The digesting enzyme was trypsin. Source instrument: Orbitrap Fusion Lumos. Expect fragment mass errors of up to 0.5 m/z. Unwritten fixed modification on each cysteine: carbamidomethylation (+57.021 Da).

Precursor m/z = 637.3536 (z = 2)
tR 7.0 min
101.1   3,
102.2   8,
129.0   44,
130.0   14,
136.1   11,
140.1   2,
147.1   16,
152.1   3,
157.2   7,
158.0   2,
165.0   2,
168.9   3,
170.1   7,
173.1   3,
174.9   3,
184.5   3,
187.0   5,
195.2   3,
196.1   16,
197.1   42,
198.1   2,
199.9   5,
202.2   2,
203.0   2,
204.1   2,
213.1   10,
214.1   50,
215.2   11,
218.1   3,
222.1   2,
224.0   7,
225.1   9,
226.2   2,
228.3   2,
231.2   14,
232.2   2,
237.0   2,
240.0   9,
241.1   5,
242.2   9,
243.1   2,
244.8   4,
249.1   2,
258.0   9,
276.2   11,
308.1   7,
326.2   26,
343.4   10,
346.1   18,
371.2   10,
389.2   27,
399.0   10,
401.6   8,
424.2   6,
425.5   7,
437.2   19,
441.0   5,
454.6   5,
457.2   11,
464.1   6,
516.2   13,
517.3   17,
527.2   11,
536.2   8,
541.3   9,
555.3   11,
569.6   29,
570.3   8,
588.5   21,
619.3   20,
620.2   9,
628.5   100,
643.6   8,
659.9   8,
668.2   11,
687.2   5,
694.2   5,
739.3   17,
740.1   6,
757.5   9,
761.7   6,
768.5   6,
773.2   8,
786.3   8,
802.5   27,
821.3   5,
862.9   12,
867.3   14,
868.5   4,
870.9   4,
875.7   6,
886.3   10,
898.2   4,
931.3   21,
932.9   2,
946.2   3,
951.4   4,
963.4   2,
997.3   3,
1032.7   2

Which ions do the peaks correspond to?
a_1 101.1, y_1-H2O 129.0, y_1 147.1, a_2 214.1, b_2-H2O 224.0, b_2-NH3 225.1, b_2 242.2, y_2 276.2, b_3-NH3 326.2, b_3 343.4, y_3-H2O 371.2, y_3 389.2, y_4 517.3, y_5-H2O or b_5-NH3 570.3, y_5 588.5, p-H2O 2+ 628.5, b_7-H2O 739.3, b_7-H2O 13C 740.1, b_7 757.5, y_7 802.5, b_8-H2O 867.3, y_8 931.3

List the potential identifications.
QLTEDVAKLEK
How sure: secure
Alternative assignments: -

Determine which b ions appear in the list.
b2, b3 and b7.

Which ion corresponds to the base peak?
The signal at m/z 628.5 corresponds to p-H2O 2+, namely the whole peptide after loss of water.

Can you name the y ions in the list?
y1, y2, y3, y4, y5, y7 and y8.

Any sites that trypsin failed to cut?
Cleavage did not occur after K8; the total is 1.